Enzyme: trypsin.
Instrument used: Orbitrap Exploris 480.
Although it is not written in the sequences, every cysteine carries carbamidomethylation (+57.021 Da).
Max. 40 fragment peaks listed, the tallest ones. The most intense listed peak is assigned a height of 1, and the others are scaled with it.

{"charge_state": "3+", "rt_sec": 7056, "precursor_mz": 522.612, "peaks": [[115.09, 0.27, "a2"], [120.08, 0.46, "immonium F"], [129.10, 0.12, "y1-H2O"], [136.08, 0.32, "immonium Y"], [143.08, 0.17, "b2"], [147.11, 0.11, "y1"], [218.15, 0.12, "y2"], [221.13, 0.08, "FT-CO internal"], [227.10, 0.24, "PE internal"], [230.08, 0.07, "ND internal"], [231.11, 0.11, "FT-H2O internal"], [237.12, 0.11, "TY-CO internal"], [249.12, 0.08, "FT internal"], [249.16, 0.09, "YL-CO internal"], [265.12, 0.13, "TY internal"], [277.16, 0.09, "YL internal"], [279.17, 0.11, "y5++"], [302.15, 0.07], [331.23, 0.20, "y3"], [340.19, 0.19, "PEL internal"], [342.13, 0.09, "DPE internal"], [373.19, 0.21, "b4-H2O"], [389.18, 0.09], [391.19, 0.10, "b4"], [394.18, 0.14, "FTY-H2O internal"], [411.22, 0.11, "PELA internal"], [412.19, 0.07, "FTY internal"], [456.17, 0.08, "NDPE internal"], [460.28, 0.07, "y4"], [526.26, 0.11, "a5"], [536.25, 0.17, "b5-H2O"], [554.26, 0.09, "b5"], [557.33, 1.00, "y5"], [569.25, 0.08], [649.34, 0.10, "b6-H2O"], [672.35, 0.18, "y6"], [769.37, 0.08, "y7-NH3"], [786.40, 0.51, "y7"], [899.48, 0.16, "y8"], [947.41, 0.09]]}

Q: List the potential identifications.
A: AAFTYLINDPELAK
Probability: 99%

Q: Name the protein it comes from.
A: Mitochondrial escape protein 2 (YME2, P32843), residues 770 to 783.